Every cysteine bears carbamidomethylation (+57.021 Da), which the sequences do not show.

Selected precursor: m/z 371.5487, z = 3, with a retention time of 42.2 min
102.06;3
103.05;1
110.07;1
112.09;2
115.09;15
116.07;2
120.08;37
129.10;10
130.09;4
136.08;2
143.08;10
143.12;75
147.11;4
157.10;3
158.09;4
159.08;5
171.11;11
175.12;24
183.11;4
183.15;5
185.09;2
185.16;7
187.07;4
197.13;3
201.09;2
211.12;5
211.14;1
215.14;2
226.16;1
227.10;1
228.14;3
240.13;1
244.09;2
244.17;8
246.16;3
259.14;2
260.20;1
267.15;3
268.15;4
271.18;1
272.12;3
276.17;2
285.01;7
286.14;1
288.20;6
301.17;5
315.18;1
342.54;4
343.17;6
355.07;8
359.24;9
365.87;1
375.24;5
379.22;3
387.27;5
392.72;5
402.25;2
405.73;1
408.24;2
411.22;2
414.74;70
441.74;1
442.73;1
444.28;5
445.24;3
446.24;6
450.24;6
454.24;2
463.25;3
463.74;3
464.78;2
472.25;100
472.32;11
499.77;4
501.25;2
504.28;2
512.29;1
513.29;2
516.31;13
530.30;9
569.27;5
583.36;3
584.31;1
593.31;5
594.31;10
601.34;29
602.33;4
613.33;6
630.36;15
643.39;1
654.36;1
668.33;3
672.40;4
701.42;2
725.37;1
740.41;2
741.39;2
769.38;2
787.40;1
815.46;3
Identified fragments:
E immonium	102.06
y1-H2O+	129.10
y1-NH3+	130.09
y1+	147.11
a2+	157.10
b2+	185.09
y2+	260.20
y9+++	342.54
prec-NH3+++	365.87
y7++	408.24
y4+	444.28
y8++	464.78
y6+	701.42
y7+	815.46
Sequence: SPINEKPSLK (prob. 90%)
Elemental formula: C49H85N13O16; Precursor error: +0.5 ppm; Intensity explained: 7%; Bonds covered: 7 of 9; Organism: Mus musculus; Stretches of unproven order: E5-K6, P7-S8

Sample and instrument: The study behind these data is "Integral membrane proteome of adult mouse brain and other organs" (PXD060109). The sample comes from Mus musculus. Conditions of this sample: genotype: wild type; material: kidney; extract: integral membrane fraction (carbonate-extracted); time: adult. The digestion used trypsin.